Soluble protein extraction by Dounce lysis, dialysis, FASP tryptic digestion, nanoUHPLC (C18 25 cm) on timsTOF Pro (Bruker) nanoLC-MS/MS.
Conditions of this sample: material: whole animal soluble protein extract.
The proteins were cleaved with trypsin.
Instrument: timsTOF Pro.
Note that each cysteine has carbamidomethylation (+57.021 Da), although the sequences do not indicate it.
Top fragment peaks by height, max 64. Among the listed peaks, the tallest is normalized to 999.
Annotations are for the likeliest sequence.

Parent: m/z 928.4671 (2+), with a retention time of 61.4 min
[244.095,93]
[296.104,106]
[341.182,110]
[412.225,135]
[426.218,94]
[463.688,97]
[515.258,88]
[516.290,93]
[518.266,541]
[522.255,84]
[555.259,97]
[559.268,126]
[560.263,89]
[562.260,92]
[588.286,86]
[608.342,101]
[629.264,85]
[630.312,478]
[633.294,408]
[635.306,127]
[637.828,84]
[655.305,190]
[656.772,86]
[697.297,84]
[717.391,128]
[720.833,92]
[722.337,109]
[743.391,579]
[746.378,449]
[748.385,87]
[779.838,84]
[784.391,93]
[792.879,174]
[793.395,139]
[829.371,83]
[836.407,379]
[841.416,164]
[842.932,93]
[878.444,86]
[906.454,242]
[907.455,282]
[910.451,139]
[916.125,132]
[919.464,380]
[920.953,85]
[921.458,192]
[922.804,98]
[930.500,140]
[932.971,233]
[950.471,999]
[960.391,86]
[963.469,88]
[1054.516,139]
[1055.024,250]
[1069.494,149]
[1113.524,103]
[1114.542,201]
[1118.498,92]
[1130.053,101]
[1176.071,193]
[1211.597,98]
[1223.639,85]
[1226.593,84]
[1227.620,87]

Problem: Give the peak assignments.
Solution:
518.266,y(4)
633.294,y(5)
746.378,y(6)
950.471,y(8)
1113.524,y(9)
1226.593,y(10)
792.879,y(13)^2
836.407,y(14)^2
630.312,b(6)
743.391,b(7)
906.454,b(8)
963.469,b(9)
1223.639,b(11)
841.416,b(15)^2
919.464,precursor-H2O^2

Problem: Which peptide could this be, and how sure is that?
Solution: AISKDDLYGFLDQNTR (confidence 99%)

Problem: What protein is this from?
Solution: Dynein heavy chain, cytoplasmic (EDS130_LOCUS21755, A0A814RNX3, Adineta ricciae), residues 2281 to 2296 (shared; other genes: 8).

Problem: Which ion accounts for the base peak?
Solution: Ion y(8) is the peak at m/z 950.471: the last 8 residues (GFLDQNTR), charge 1+.

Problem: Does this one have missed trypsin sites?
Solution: The missed-cleavage count is 1, with no cut after K4.